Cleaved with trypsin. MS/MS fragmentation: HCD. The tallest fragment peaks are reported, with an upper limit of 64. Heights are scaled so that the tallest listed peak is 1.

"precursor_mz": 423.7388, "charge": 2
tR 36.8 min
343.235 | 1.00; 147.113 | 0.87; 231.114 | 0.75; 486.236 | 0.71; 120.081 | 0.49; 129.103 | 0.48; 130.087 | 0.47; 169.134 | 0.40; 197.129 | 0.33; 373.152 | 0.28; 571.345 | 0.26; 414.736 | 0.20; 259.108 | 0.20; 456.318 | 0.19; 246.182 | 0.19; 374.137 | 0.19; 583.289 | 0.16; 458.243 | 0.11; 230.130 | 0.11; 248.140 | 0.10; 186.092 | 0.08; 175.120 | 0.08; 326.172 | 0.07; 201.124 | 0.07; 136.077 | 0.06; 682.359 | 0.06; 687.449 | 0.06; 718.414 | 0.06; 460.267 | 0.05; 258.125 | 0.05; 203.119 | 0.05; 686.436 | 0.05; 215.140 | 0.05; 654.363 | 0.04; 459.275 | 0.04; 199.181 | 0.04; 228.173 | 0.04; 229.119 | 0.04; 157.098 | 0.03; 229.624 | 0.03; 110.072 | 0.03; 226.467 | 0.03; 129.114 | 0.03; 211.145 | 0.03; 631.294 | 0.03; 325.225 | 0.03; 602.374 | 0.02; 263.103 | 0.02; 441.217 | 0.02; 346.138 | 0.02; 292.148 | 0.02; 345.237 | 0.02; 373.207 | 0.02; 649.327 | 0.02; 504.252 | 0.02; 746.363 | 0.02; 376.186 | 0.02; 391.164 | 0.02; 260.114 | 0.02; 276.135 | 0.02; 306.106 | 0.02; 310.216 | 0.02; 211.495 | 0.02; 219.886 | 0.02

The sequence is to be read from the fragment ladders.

Neutral precursor mass: 845.463 Da, from m/z 423.7388 at charge 2+.

The y ions, taken from the C-terminus, build up from water plus a proton (19.018):
y1 147.113: +128.095 = K
y2 246.182: +99.069 = V
y3 343.235: +97.053 = P
y4 456.318: +113.083 = L/I
y5 571.345: +115.027 = D
y6 718.414: +147.069 = F
MH+ exceeds the last y ion by 128.06, corresponding to Q

b ions: N-terminus first, starting mass one proton (1.007):
b2 276.135: +275.128 = a gap that could be F + Q, or K + M(+15.99)
b3 391.164: +115.029 = D
b4 504.252: +113.088 = L/I
Delta mass, final b ion to full peptide (MH+ minus water): 324.21 = residues left unassigned

The assignment is QFDLPVK, and calculation gives its mass as 845.465 Da. The mass differences alone cannot distinguish L from I.

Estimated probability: 99%
Annotation: F immonium 120.081 | y1-18 129.103 | y1-17 130.087 | y1 147.113 | internal-PV-28 169.134 | internal-PV 197.129 | internal-DL-28 201.124 | internal-LP 211.145 | y2-18 228.173 | internal-DL 229.119 | y2 246.182 | a2 248.140 | b2-18 258.125 | b2-17 259.108 | internal-FD 263.103 | b2 276.135 | internal-LPV 310.216 | y3-18 325.225 | internal-DLP 326.172 | y3 343.235 | b3-18 373.152 | b3-17 374.137 | internal-FDL 376.186 | b3 391.164 | p-18(2+) 414.736 | y4 456.318 | b4-18 486.236 | b4 504.252 | y5 571.345 | b5-18 583.289 | b6-18 682.359 | y6 718.414